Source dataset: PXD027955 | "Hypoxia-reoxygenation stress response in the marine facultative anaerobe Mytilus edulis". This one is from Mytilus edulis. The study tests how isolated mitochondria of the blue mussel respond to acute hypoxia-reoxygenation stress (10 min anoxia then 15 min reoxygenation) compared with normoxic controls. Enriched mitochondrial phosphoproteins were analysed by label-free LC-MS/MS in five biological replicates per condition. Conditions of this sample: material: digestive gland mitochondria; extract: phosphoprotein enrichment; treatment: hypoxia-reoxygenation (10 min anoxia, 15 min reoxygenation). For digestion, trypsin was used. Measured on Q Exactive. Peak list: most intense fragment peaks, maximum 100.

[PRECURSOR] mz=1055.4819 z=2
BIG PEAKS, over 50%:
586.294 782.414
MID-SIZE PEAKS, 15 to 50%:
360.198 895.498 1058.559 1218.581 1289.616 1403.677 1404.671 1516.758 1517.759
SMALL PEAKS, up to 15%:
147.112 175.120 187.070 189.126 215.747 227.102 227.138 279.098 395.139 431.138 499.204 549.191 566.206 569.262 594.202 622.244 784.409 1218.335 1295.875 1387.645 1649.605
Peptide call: GEEDYINAC[Carbamidomethyl]YLPVPEANR
Chance of being right: 99%
Other candidates: none found
Elemental formula: C91H136N24O32S | Monoisotopic mass: 2108.9473 Da | Error: +0.9 ppm | Explained intensity: 91% | Cleavages seen: 12 of 17 | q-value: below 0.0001 | Precursor neutral mass: 2108.949 Da | Order not shown by the fragments: G1-E2, E3-D4, P12-V13, P14-E15, A16-N17
What each peak is: 175.120 y1, 187.070 b2, 227.102 internal-PE, 279.098 internal-DY, 360.198 y3, 395.139 internal-AC[Carbamidomethyl]Y, 431.138 b4, 566.206 a5, 569.262 y5-NH3, 586.294 y5, 594.202 b5, 782.414 y7, 895.498 y8, 1058.559 y9, 1218.581 y10, 1289.616 y11, 1403.677 y12, 1404.671 y12+i, 1516.758 y13, 1517.759 y13+i